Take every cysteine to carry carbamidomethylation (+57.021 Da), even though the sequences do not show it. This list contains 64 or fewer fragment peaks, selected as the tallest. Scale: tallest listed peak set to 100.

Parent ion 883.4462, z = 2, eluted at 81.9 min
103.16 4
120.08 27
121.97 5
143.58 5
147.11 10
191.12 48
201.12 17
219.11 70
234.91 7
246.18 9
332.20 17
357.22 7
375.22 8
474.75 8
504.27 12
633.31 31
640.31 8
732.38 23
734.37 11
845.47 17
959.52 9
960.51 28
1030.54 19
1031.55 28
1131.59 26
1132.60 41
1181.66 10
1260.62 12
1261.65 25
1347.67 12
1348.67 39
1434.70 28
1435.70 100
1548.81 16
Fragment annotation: b2 (219.11), a2 (191.12), y5 (633.31), y13 (1434.70), imm(F) (120.08), y10 (1131.59), y6 (732.38), y9 (1030.54), y7 (845.47), b3 (332.20), internal IS (201.12), y12 (1347.67), y4 (504.27), y11 (1260.62), y1 (147.11), y8 (959.52), y2 (246.18), y3 (375.22), y3-18 (357.22)
Leading candidate: AFISSETANLVEEEVK - 99%
Mods: none
Formula: C77H124N18O29
Monoisotopic mass: 1764.8782 Da
Error: -0.2 ppm
Cleavages seen: 14 of 15
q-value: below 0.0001
Protein: Membrane protein FtsH1 (TGME49_259260, S8F7C1)

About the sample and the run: Sample origin: Toxoplasma gondii ME49. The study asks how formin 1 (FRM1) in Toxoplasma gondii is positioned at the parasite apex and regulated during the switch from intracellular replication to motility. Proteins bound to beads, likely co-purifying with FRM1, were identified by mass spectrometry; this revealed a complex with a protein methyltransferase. Recorded for this sample: strain: ME49; extract: in-gel tryptic digest. Proteins were subjected to digestion with trypsin. Mass spectrometer: Orbitrap Eclipse.